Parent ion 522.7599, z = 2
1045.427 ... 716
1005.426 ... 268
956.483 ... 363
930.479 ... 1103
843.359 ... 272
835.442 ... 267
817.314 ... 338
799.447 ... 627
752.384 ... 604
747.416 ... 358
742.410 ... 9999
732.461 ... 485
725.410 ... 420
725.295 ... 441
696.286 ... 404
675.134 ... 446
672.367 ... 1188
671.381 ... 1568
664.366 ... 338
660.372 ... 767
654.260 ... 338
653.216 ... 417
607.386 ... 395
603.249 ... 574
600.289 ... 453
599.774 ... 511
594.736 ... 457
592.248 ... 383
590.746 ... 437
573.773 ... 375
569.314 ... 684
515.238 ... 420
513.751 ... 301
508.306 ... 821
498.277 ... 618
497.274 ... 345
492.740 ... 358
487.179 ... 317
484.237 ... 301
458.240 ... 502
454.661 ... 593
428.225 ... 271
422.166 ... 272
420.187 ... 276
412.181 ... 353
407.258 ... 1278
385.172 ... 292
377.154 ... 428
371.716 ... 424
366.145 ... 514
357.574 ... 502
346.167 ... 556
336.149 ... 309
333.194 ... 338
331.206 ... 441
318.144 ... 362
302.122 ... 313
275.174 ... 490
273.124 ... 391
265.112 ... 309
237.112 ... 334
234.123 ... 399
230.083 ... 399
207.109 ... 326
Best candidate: GGGMAYTFLK
Est. probability: 98%
Monoisotopic mass: 1043.5110 Da | Precursor mass error: -5.5 ppm | Matched intensity: 41% | Bond coverage: 5 of 9 | Termini: one end was not made by the enzyme
Peak annotations: y3 = 407.26; y4 = 508.31; y5 = 671.38; y6 = 742.41; y6^2+ = 371.72; y8 = 930.48; y7-H2O^2+ = 428.23; precursor-H2O^2+ = 513.75; int. MAY = 366.15

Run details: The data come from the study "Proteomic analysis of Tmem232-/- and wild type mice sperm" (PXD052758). The biological source of the sample is Mus musculus. Recorded for this sample: material: sperm from caudal epididymis; time: 8 weeks old; multiplexed genotypes: Tmem232 knockout and wild type. The protein sample was treated with trypsin for digestion. Note that the instrument was timsTOF Pro. Fragments with a clear isotope pattern were recalculated as singly charged ions.